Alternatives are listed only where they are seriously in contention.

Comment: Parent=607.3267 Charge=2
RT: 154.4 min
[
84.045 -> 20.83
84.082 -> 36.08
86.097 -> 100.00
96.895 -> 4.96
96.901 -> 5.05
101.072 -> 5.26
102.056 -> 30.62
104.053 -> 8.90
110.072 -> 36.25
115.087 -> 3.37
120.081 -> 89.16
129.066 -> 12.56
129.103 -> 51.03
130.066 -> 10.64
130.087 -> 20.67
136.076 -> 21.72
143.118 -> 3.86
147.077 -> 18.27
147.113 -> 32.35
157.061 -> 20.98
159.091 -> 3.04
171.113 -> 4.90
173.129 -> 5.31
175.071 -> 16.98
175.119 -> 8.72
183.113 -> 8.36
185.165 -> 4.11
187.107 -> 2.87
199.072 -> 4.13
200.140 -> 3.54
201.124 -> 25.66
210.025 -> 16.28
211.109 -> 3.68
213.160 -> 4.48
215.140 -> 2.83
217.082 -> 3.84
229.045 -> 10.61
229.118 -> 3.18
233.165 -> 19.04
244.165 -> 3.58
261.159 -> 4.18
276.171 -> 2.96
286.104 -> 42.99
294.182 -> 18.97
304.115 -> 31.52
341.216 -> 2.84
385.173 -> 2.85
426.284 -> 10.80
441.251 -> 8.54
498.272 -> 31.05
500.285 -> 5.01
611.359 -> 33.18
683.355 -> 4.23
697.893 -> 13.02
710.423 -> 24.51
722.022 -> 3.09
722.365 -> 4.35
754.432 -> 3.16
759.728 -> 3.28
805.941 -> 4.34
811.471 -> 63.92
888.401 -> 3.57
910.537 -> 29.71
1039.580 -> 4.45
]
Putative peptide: SSEVTVIGFFK, probability 99%
Modifications: none
Molecular formula: C57H88N12O17
Monoisotopic mass: 1212.6390 Da
Precursor mass error: -0.2 ppm
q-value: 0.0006
Organism: Mus musculus
Cleavage: one end was not made by the enzyme
Explained peaks: 147.113 y1, 294.182 y2, 441.251 y3, 498.272 y4, 611.359 y5, 710.423 y6, 811.471 y7, 910.537 y8, 1039.580 y9, 175.071 b2, 304.115 b3, 129.103 y1-H2O, 130.087 y1-NH3, 276.171 y2-H2O, 157.061 b2-H2O, 286.104 b3-H2O, 385.173 b4-H2O, 147.077 a2, 143.118 int IG-CO, 171.113 int IG, 173.129 int VT-CO, 183.113 int VT-H2O, 185.165 int VI-CO, 199.072 int SE-H2O, 201.124 int VT, 211.109 int EV-H2O, 213.160 int VI, 217.082 int SE, 229.118 int EV, 84.045 imm(E-H2O), 84.082 imm(K-NH3), 86.097 imm(L/I), 102.056 imm(E), 120.081 imm(F)

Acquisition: The sample comes from Mus musculus. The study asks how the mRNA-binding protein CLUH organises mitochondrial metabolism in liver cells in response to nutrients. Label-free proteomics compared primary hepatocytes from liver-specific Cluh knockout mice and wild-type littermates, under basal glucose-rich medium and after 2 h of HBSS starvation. Recorded for this sample: material: primary hepatocytes; genotype: liver-specific Cluh knockout. The sample was digested using trypsin. MS/MS on Q Exactive, fragmentation by HCD.